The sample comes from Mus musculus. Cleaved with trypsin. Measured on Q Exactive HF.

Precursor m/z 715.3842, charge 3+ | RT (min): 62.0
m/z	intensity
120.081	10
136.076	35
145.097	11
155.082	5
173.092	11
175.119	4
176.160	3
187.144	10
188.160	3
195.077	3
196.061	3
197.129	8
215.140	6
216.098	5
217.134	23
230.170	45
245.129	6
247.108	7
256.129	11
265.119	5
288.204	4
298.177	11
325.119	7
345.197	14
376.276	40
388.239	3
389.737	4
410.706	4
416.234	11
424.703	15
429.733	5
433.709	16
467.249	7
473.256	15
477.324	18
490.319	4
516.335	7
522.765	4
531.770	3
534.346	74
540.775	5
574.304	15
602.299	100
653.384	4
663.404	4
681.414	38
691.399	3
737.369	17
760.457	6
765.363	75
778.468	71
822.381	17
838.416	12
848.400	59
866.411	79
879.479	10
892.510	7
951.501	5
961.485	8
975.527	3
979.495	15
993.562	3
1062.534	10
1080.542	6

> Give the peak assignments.
120.081 Imm-F, 136.076 Imm-Y, 145.097 internal TA-CO, 155.082 internal TA-H2O, 173.092 internal TA, 187.144 internal TI-CO, 197.129 internal TI-H2O, 215.140 internal TI, 216.098 internal TN, 217.134 internal PF-CO, 230.170 cleaved tag, 245.129 internal PF, 247.108 internal YT-H2O, 265.119 internal YT, 345.197 b1, 376.276 y1, 388.239 a2, 389.737 y5 2+, 416.234 b2, 473.256 b3, 477.324 y2, 516.335 y3-H2O, 534.346 y3, 574.304 a4, 602.299 b4, 663.404 y4-H2O, 681.414 y4, 737.369 a5, 760.457 y5-H2O, 765.363 b5, 778.468 y5, 838.416 a6, 848.400 b6-H2O, 866.411 b6, 892.510 y6, 951.501 a7, 961.485 b7-H2O, 979.495 b7, 993.562 y7, 1062.534 b8-H2O, 1080.542 b8

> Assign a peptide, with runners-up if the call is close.
- [TMT6plex]-DAGEYTITATNPFGTK[TMT6plex]	high

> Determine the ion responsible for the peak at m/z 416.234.
The peak at m/z 416.234 comes from b2, that is, the first 2 residues (DA), charge 1+.

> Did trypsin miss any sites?
Zero.

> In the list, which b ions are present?
b1, b2, b3, b4, b5, b6, b7 and b8.

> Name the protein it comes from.
Titin (Ttn, A2ASS6), residues 22235 to 22250.